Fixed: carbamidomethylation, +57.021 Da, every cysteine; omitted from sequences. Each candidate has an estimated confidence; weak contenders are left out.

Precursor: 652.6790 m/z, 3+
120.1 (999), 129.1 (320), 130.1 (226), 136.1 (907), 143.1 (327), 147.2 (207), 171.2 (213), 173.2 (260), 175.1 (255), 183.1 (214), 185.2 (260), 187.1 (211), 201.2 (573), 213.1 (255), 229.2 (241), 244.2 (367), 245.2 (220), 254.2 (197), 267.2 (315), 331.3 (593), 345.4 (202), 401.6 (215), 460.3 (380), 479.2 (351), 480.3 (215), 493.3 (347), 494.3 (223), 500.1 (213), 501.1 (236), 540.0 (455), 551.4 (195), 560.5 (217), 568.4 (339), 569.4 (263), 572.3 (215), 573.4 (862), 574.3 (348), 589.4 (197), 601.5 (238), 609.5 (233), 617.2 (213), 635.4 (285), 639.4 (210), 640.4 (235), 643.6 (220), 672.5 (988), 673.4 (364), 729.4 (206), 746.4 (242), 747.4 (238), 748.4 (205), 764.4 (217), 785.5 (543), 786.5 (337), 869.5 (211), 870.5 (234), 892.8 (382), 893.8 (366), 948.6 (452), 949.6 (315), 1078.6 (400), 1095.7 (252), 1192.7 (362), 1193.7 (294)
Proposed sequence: ATVSSGNFPFYIVIEGVR, near certain
Molecular formula: C91H138N22O26
Explained intensity: 49%
Source protein: MAM and LDL-receptor class A domain-containing protein 1-like (A0A913XHN7)
Location: 1627-1644
Protein's organism: Exaiptasia diaphana
Neutral mass: 1955.015 Da
Peak annotations: y1 +R 175.1; y3 +GV 331.3; y4 +E 460.3; y5 +I 573.4; y6 +V 672.5; y7 +I 785.5; y8 +Y 948.6; y9 +F 1095.7; y10 +P 1192.7; y16(2+) 892.8; b2 +AT 173.2; b7 617.2; b8 +F 764.4; b3-18 254.2; b8-18 746.4; a3 244.2; immonium F 120.1; immonium Y 136.1; y5 iso1 574.3; y6 iso1 673.4; y7 iso1 786.5; y8 iso1 949.6; y10 iso1 1193.7

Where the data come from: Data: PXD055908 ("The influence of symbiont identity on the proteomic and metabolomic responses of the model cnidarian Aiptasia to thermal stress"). Sample species: Exaiptasia diaphana. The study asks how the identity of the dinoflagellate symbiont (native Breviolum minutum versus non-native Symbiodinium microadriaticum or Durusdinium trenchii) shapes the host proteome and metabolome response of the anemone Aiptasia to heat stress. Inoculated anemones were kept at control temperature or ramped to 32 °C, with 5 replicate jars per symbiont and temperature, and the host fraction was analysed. The sample: material: host tissue fraction (symbionts removed). Peptides were produced with trypsin as the protease. Data were collected with HCD fragmentation on Orbitrap Fusion Lumos. Fragments were measured at unit resolution, so match them within 0.5 m/z.